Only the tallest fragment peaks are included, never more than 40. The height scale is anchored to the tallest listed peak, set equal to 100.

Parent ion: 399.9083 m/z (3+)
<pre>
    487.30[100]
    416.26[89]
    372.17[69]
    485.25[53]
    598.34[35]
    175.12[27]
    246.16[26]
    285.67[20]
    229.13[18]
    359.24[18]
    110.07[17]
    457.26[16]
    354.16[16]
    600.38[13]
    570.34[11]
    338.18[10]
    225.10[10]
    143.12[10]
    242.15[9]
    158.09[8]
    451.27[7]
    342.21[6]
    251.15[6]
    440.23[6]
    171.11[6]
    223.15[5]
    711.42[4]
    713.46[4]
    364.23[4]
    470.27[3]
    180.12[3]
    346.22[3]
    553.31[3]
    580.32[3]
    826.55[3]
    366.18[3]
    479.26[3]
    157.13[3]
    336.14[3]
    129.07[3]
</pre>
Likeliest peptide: FSHILIAGLAR (confidence 0.99)
Formula: C56H92N16O13
Error: +0.1 ppm
Intensity explained: 93%
Bonds covered: 8 of 10
Protein's organism: Phaeodactylum tricornutum
Precursor neutral mass: 1196.703 Da
Stretches of unproven order: F1-H3
Fragment annotation: 110.07 -> H immonium | 129.07 -> int. AG | 143.12 -> int. GL-CO | 158.09 -> y1-NH3 | 171.11 -> int. GL | 175.12 -> y1 | 180.12 -> y3^2 | 223.15 -> int. HI-CO | 225.10 -> int. SH | 229.13 -> y2-NH3 | 242.15 -> int. IAG | 246.16 -> y2 | 251.15 -> int. HI | 338.18 -> int. SHI | 342.21 -> y3-NH3 | 354.16 -> b3-H2O | 359.24 -> y3 | 364.23 -> int. HIL | 372.17 -> b3 | 416.26 -> y4 | 451.27 -> int. SHIL | 457.26 -> a4 | 470.27 -> y5-NH3 | 485.25 -> b4 | 487.30 -> y5 | 570.34 -> a5 | 580.32 -> b5-H2O | 598.34 -> b5 | 600.38 -> y6 | 711.42 -> b6 | 713.46 -> y7 | 826.55 -> y8

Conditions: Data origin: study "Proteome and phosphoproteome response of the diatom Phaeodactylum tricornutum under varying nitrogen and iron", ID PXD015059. The sample was taken from Phaeodactylum tricornutum. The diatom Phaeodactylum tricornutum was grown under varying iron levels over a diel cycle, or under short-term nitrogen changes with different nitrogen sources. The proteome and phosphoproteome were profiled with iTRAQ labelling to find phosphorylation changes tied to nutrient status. Recorded for this sample: material: cells. Cleaved with trypsin. The measurements were made on LTQ Orbitrap Velos.